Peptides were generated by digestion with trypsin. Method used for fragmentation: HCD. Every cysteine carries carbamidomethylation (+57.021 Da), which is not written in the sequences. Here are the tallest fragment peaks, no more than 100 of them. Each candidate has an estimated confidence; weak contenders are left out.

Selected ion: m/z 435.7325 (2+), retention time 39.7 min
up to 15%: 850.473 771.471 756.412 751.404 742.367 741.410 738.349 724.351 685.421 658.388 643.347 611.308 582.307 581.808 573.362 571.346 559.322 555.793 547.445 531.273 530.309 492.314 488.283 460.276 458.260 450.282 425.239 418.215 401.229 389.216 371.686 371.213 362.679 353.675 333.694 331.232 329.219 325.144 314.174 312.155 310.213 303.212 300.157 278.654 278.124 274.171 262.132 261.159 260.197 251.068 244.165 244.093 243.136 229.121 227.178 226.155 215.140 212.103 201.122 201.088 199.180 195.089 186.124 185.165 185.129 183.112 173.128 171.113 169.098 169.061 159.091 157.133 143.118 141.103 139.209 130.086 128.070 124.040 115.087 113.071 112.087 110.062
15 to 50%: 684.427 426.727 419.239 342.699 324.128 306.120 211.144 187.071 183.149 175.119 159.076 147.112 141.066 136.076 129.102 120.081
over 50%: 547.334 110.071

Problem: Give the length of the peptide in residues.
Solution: Residues: 7.

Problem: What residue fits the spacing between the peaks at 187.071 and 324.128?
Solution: A residue mass of 137.059, that of histidine (H), matches the observed gap of 137.057.

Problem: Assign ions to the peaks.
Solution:
110.071  H immonium
112.087  R-NH3 immonium
120.081  F immonium
129.102  y1-H2O
130.086  y1-NH3
147.112  y1
159.076  a2
169.061  b2-H2O
187.071  b2
195.089  GH internal
274.171  y4^2
303.212  y2
306.120  b3-H2O
324.128  b3
342.699  y5^2
353.675  b6-H2O^2
362.679  b6^2
371.213  y6^2
401.229  PFR internal
426.727  prec-H2O^2
450.282  y3
530.309  y4-NH3
547.334  y4
724.351  b6
741.410  y6

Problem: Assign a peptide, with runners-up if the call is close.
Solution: EGHPFRK
Assignment confidence: high

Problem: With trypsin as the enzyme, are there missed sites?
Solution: 1 missed: after R6.

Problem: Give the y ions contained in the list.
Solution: y1, y2, y3, y4, y5 and y6.